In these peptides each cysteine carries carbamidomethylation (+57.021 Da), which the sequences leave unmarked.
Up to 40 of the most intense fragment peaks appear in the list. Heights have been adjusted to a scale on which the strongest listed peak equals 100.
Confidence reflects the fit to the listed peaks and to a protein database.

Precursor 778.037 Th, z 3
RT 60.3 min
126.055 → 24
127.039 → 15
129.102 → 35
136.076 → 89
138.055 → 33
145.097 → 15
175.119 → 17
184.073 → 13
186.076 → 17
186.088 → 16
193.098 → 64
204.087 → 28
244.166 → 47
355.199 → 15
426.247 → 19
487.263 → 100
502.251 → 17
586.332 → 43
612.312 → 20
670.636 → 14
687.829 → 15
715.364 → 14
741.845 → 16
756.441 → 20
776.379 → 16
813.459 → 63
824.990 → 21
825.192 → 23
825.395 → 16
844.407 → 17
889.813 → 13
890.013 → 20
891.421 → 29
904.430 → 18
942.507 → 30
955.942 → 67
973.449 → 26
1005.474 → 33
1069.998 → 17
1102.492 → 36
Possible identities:
1. GPPPNQGGAQGDEGQEGGIVPSQR, 90%
PTMs: none; Elemental formula: C95H150N32O37; Theoretical neutral mass: 2331.0840 Da; Intensity explained: 27%; Bonds covered: 7 of 23; Measured neutral mass: 2331.089 Da
Explained peaks:
175.119 → y1
186.088 → int. GGA
487.263 → y4
586.332 → y5
756.441 → y7
813.459 → y8
904.430 → b10
942.507 → y9
Likely co-fragmented peptide: KVQNQAVEKPAENDDDEVEEENVEEPK (4+, m/z 778.62): y2 244.166, y4 502.251, y6 715.364, y7 844.407, y8 973.449, y9 1102.492

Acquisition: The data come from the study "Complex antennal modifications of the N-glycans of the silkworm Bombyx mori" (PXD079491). Sample source (organism): Bombyx mori. Sample conditions: extract: HILIC glycopeptide enrichment, trypsin in-solution digest. Proteins were subjected to digestion with trypsin. Fragmentation was carried out by HCD, with Q Exactive HF as the instrument.